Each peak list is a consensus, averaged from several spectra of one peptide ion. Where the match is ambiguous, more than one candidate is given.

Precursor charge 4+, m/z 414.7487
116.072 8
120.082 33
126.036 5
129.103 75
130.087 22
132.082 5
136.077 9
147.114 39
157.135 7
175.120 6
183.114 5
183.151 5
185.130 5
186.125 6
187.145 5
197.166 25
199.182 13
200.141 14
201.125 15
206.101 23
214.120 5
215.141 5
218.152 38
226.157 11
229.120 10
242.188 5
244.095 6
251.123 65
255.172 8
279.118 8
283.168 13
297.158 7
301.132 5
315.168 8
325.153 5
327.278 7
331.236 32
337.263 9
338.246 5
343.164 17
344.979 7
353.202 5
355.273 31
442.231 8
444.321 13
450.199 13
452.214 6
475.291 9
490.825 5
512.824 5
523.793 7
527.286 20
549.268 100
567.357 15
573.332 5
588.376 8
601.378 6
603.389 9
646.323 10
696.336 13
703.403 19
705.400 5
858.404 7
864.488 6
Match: KILPDPKFGSELLAK (confidence 0.99)
Protein: Small ribosomal subunit protein uS7 (rpsG, P02359) | Residues: 11-25 | Stretches of unproven order: K1-I2, P4-D5, P6-K7, F8-E11
Assigned peaks:
| m/z | ion |
|---|---|
| 129.103 | y1-H2O |
| 147.114 | y1 |
| 218.152 | y2 |
| 120.082 | Imm-F |
| 331.236 | y3 |
| 355.273 | b3 |
| 130.087 | y1-NH3 |
| 201.125 | y2-NH3 |
| 567.357 | b5 |
| 200.141 | y2-H2O |
| 444.321 | y4 |
| 646.323 | PKFGSE internal |
| 337.263 | b3-H2O |
| 327.278 | a3 |
| 864.488 | y8 |
| 338.246 | b3-NH3 |
| 242.188 | b2 |

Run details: Material from Escherichia coli was analysed. Fragmentation used: HCD.